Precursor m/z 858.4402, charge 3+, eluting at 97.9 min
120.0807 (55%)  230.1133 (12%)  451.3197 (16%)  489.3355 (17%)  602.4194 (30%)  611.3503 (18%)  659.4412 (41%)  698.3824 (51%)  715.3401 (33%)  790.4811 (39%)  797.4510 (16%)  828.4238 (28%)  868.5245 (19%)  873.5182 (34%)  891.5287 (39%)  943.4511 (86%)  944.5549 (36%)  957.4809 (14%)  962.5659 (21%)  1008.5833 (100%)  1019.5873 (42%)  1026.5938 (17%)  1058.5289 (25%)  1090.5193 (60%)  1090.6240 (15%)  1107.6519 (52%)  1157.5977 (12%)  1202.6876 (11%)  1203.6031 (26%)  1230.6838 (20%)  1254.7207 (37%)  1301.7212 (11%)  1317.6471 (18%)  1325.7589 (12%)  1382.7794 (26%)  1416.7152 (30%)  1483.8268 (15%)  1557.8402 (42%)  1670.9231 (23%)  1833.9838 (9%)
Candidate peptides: {"(+304.21)-C(+57.02)SYIDFLNVVTC(+57.02)VSC(+57.02)K(+304.21)": 0.99}
Mods: a TMTpro tag on the N-terminus, carbamidomethylation on C1, carbamidomethylation on C12, carbamidomethylation on C15 and a TMTpro tag on K16
Formula: C100[13C]14H183N23[15N]4O33S3
Calculated monoisotopic mass: 2572.2985 Da
Bond coverage: 13 of 15
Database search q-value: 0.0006
Protein match: Netrin G2 (Ntng2, A0A8I5ZVI0)
Organism: Rattus norvegicus
Peak labels:
120.0807 (55%) [imm F]  230.1133 (12%) [n/a]  451.3197 (16%) [y1]  489.3355 (17%) [n/a]  602.4194 (30%) [n/a]  611.3503 (18%) [y2]  659.4412 (41%) [n/a]  698.3824 (51%) [y3]  715.3401 (33%) [b3]  790.4811 (39%) [n/a]  797.4510 (16%) [y4]  828.4238 (28%) [b4]  868.5245 (19%) [n/a]  873.5182 (34%) [n/a]  891.5287 (39%) [n/a]  943.4511 (86%) [b5]  944.5549 (36%) [n/a]  957.4809 (14%) [y5]  962.5659 (21%) [n/a]  1008.5833 (100%) [n/a]  1019.5873 (42%) [n/a]  1026.5938 (17%) [n/a]  1058.5289 (25%) [y6]  1090.5193 (60%) [b6]  1090.6240 (15%) [n/a]  1107.6519 (52%) [n/a]  1157.5977 (12%) [y7]  1202.6876 (11%) [n/a]  1203.6031 (26%) [b7]  1230.6838 (20%) [n/a]  1254.7207 (37%) [n/a]  1301.7212 (11%) [n/a]  1317.6471 (18%) [b8]  1325.7589 (12%) [n/a]  1382.7794 (26%) [n/a]  1416.7152 (30%) [b9]  1483.8268 (15%) [n/a]  1557.8402 (42%) [n/a]  1670.9231 (23%) [n/a]  1833.9838 (9%) [n/a]

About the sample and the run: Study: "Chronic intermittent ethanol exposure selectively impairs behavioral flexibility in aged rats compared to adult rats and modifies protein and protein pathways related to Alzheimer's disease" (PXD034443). The sample comes from Rattus norvegicus. Recorded for this sample: material: hippocampus; time: aged (70 weeks old at start); tmt mix: ethanol gavage and water gavage rats; fraction: 19. Digestion protease: trypsin. Mass spectrometer used: Q Exactive HF.